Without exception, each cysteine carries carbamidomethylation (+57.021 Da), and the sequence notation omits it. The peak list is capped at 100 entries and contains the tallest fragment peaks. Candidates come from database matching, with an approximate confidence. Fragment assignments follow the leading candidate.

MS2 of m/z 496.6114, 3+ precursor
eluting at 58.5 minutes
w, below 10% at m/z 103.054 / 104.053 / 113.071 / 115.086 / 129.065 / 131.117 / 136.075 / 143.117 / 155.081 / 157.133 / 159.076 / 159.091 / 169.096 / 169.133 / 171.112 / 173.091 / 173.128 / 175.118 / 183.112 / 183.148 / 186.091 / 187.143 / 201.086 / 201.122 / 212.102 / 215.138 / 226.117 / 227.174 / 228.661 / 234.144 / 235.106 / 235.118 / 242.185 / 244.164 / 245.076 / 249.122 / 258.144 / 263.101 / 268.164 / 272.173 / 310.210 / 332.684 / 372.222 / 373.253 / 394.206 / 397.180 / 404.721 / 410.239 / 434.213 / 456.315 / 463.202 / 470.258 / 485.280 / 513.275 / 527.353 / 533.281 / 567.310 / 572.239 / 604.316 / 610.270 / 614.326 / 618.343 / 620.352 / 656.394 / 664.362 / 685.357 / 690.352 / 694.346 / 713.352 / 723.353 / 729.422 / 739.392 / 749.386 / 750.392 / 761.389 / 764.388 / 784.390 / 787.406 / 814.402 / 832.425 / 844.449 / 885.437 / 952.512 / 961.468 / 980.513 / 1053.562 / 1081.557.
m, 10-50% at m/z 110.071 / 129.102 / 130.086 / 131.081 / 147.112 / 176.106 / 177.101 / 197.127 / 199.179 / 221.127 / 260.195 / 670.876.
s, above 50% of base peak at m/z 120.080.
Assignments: 147.112: y1, 260.195: y2, 456.315: y4, 228.661: y4++, 527.353: y5, 656.394: y6, 620.352: y11++, 670.876: y12++, 249.122: b2, 761.389: b6, 832.425: b7, 961.468: b8, 129.102: y1-H2O, 130.086: y1-NH3, 242.185: y2-H2O, 952.512: y9-H2O, 221.127: a2, 268.164: internal APV, 310.210: internal PVI, 485.280: internal TIRN, 513.275: internal IRNE, 120.080: Imm-F
Candidate sequences:
  FTIRNEAEAPVIK | 0.99
Formula: C67H110N18O20; Calculated mass: 1486.8144 Da; Error: -1.3 ppm; Bond coverage: 8 of 12; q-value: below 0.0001; Measured neutral mass: 1486.812 Da; Stretches of unproven order: I3-E6, P10-V11

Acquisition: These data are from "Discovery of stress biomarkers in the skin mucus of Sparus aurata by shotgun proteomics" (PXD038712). The sample originates from Sparus aurata. Sample details: material: skin mucus; treatment: hypoxia. Digestion was done with trypsin. Instrument of acquisition: Q Exactive.